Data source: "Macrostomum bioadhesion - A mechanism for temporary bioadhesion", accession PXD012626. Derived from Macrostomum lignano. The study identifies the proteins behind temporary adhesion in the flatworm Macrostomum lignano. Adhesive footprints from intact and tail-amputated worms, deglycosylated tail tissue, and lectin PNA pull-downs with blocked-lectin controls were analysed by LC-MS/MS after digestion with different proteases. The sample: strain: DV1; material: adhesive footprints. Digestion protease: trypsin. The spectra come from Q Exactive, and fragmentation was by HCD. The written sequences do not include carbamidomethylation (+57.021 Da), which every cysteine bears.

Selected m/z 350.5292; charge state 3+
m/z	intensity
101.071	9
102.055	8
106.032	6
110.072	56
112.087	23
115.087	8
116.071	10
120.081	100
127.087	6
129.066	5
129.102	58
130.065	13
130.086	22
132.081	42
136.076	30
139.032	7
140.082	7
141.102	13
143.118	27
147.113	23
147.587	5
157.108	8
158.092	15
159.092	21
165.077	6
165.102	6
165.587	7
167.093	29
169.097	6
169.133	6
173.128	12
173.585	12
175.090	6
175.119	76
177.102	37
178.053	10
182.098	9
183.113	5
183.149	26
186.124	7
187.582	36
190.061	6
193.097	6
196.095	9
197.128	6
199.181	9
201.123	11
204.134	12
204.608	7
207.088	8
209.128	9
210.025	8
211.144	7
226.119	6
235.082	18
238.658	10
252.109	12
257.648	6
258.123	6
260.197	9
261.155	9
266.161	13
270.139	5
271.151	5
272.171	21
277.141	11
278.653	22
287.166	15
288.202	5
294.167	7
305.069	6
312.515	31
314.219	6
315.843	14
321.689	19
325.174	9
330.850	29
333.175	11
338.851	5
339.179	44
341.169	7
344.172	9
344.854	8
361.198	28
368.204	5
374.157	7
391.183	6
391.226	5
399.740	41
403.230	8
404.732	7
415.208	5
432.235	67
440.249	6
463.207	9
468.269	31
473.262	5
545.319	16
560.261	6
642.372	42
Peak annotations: 175.119: y1 +R; 361.198: y2 +W; 432.235: y3 +A; 545.319: y4 +I; 642.372: y5 +P; 321.689: y5++; 399.740: y6++ +R; 468.269: y7++ +H; 312.515: y7+++; 252.109: b2 +NH; 204.608: b3++ +R; 157.108: y1-H2O; 158.092: y1-NH3; 344.172: y2-NH3; 415.208: y3-NH3; 391.226: y6-NH3++; 235.082: b2-NH3; 391.183: b3-NH3; 196.095: b3-NH3++; 344.854: precursor-NH3+++; 110.072: immonium H; 112.087: immonium R-NH3; 159.092: immonium W
Suggested sequence: NHRPIAWR (99%)
Mods: none; Formula: C47H72N18O10; Precursor mass error: -2.0 ppm; Explained intensity: 35%; Backbone bonds with an ion: 7 of 7